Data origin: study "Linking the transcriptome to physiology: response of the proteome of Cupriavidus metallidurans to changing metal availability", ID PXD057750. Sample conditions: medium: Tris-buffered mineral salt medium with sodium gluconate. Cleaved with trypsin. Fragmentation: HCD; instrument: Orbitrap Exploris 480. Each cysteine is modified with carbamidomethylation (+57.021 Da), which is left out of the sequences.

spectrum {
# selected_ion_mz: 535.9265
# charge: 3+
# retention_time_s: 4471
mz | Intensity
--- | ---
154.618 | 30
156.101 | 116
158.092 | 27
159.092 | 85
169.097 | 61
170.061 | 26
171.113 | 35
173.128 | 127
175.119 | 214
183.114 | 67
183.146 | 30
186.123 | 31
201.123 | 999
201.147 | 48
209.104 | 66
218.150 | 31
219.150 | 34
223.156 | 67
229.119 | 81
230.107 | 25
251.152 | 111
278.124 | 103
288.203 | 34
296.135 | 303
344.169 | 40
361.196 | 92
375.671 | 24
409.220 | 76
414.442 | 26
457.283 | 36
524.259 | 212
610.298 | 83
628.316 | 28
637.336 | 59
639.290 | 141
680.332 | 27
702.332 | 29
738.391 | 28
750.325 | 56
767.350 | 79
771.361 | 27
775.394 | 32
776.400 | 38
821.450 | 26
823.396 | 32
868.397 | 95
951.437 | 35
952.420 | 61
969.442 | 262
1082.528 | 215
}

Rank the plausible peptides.
DISAHLTTQDYWR
Estimated confidence: 99%

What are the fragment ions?
201.123 -> a2; 296.135 -> SAH internal; 969.442 -> y7; 1082.528 -> b10; 175.119 -> y1; 524.259 -> y3; 639.290 -> y4; 251.152 -> HL internal; 278.124 -> SAH-H2O internal; 868.397 -> y6; 361.196 -> y2; 159.092 -> imm(W); 610.298 -> y9^2; 229.119 -> b2; 767.350 -> y5; 409.220 -> ISAH internal; 223.156 -> HL-CO internal; 209.104 -> AH internal; 952.420 -> y7-NH3; 637.336 -> b6; 750.325 -> y5-NH3; 344.169 -> y2-NH3; 951.437 -> y7-H2O; 738.391 -> b7; 158.092 -> y1-NH3; 680.332 -> y11-H2O^2

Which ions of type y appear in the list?
y1, y2, y3, y4, y5, y6, y7 and y9.

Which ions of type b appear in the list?
b2, b6, b7 and b10.

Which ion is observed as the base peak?
Identity of m/z 201.123: a2 - the first 2 residues (DI), charge 1+, minus CO.

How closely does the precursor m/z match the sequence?
The theoretical value, m/z 535.9267, yields a relative error of -0.4 ppm.